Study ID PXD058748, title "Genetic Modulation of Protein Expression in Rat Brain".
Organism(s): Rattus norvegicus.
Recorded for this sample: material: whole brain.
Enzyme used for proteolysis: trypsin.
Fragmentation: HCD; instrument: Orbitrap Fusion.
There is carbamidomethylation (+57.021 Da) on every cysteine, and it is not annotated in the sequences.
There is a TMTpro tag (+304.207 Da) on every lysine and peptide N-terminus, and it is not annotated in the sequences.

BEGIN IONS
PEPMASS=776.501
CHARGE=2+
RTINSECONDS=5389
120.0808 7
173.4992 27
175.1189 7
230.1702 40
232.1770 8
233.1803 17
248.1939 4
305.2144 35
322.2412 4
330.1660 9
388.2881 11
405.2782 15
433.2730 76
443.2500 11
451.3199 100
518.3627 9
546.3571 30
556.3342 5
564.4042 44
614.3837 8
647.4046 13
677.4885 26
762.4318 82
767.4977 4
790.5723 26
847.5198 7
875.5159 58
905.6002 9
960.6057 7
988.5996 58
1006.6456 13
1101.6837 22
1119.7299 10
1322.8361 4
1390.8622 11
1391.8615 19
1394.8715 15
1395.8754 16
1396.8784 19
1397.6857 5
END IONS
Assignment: QISEIIIK
Est. probability: 0.85
Next best: QISELLLK (0.15)
Modified residues: only the fixed ones | Elemental formula: C59[13C]14H128N12[15N]4O19 | Share of listed intensity explained: 72% | Residues whose order the peaks leave open: S3-E4
Ion assignments (best match): 305.2144 intact tag, 330.1660 internal-ISE, 405.2782 a(1), 433.2730 b(1), 443.2500 internal-ISEI, 451.3199 y(1), 518.3627 a(2), 546.3571 b(2), 564.4042 y(2), 677.4885 y(3), 762.4318 b(4), 767.4977 precursor-H2O^2, 790.5723 y(4), 847.5198 a(5), 875.5159 b(5), 960.6057 a(6), 988.5996 b(6), 1006.6456 y(6), 1101.6837 b(7), 1119.7299 y(7)